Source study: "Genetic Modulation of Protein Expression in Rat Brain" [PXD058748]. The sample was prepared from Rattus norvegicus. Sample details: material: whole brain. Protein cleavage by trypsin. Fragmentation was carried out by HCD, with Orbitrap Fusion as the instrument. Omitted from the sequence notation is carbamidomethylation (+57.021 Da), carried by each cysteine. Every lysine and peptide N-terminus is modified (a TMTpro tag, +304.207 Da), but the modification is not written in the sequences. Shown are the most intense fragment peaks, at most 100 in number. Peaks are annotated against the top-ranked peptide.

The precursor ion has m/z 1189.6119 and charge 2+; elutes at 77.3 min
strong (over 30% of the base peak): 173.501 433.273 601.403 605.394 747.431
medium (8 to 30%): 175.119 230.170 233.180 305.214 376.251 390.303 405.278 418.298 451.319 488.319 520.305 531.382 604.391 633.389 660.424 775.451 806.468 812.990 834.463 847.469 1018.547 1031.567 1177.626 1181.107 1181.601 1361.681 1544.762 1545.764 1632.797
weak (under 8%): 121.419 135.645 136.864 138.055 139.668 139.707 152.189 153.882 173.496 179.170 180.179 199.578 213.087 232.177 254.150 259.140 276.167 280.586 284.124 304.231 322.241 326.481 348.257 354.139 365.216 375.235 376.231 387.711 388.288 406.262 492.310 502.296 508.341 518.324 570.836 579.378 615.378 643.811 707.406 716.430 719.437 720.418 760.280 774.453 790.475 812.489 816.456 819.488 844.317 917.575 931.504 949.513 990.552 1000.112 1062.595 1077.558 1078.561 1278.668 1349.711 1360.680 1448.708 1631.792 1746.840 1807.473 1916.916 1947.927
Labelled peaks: 175.119 is y(1)+ +R | 276.167 is y(2)+ +T | 375.235 is y(3)+ +V | 488.319 is y(4)+ +L | 601.403 is y(5)+ +L | 716.430 is y(6)+ +D | 847.469 is y(7)+ +M | 1077.558 is y(9)+ +TE | 1360.680 is y(12)+ +PGE | 1544.762 is y(14)+ +PS | 1631.792 is y(15)+ +S | 433.273 is b(1)+ +Q | 520.305 is b(2)+ +S | 633.389 is b(3)+ +L | 747.431 is b(4)+ +N | 834.463 is b(5)+ +S | 1018.547 is b(7)+ +PS | 259.140 is y(2)-NH3+ | 502.296 is b(2)-H2O+ | 615.378 is b(3)-H2O+ | 816.456 is b(5)-H2O+ | 405.278 is a(1)+ | 492.310 is a(2)+ | 605.394 is a(3)+ | 719.437 is a(4)+ | 806.468 is a(5)+ | 990.552 is a(7)+ | 1181.107 is parent-NH3++ | 284.124 is internal PGE | 305.214 is cleaved tag | 1078.561 is y(9)+ isotope | 1181.601 is parent-NH3++ isotope | 1361.681 is y(12)+ isotope
Ranking:
- QSLNSPSPGETEMDLLVTR (99%)
Modified residues: only the fixed ones; Theoretical neutral mass: 2377.2120 Da; Precursor error: -1.1 ppm; Intensity explained: 54%; Cleavages seen: 14 of 18; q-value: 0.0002; Residues whose order the peaks leave open: P6-S7, P8-E10, T11-E12